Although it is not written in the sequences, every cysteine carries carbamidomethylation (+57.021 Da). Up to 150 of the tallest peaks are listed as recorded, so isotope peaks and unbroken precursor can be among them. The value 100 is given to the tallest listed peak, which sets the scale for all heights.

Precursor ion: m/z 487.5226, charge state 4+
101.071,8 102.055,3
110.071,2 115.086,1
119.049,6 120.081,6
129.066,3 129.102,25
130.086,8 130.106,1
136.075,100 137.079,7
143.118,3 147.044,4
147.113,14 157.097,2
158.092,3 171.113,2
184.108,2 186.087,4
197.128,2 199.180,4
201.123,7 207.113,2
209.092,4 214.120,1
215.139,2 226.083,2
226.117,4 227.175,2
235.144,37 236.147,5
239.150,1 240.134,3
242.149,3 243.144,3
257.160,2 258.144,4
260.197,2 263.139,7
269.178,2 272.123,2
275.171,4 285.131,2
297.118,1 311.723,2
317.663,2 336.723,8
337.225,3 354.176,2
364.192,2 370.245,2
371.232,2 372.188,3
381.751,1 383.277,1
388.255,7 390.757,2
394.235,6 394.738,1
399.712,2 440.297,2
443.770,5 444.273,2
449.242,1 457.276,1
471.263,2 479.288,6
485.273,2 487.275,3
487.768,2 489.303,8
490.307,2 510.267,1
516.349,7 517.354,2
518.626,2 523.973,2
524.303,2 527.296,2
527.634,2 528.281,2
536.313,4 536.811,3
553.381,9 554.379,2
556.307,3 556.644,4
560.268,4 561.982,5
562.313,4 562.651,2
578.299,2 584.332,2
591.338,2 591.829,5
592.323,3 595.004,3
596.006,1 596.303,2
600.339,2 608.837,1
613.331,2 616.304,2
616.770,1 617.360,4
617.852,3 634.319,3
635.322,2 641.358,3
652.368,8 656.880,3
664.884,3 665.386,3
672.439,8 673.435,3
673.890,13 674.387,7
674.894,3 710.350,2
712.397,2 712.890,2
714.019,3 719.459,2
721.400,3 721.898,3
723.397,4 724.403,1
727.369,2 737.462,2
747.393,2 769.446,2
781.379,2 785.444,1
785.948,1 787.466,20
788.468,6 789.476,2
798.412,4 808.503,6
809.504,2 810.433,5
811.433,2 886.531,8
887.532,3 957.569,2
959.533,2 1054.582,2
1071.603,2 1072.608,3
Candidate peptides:
- TILGTMPAFEVSLQALQK, 90%
Calculated mass: 1946.0547 Da; Precursor mass error: +3.4 ppm; Share of listed intensity explained: 23%; Bonds covered: 7 of 17; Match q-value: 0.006; Source protein: Apolipoprotein B-100 (APOB, P04114); Location: 2592-2609; Species: Homo sapiens; Stretches of unproven order: T1-I2, G4-E10, S12-A15
Annotation:
imm Q	101.071
imm E	102.055
imm F	120.081
y(1)-H2O	129.102
y(1)-NH3	130.086
y(1)-H2O isotope	130.106
y(1)	147.113
b(2)-H2O	197.128
b(2)	215.139
y(2)-H2O	257.160
y(2)-NH3	258.144
y(2)	275.171
y(3)-H2O	370.245
y(3)-NH3	371.232
y(3)	388.255
y(7)++	394.235
y(7)++ isotope	394.738
y(8)++	443.770
y(8)++ isotope	444.273
y(11)-NH3++	608.837
y(7)-H2O	769.446
y(7)	787.466
y(7) isotope	788.468
y(7) 2nd isotope	789.476
y(15)++	810.433
y(8)	886.531
y(8) isotope	887.532

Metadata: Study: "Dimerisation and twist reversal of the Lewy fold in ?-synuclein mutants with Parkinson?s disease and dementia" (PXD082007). Source organism: Homo sapiens. Sample conditions: material: brain; extract: sarkosyl-insoluble fraction; method: label-free LC-MS/MS, Q Exactive Plus. The peptides come from proteins digested with trypsin. Fragmentation mode: HCD.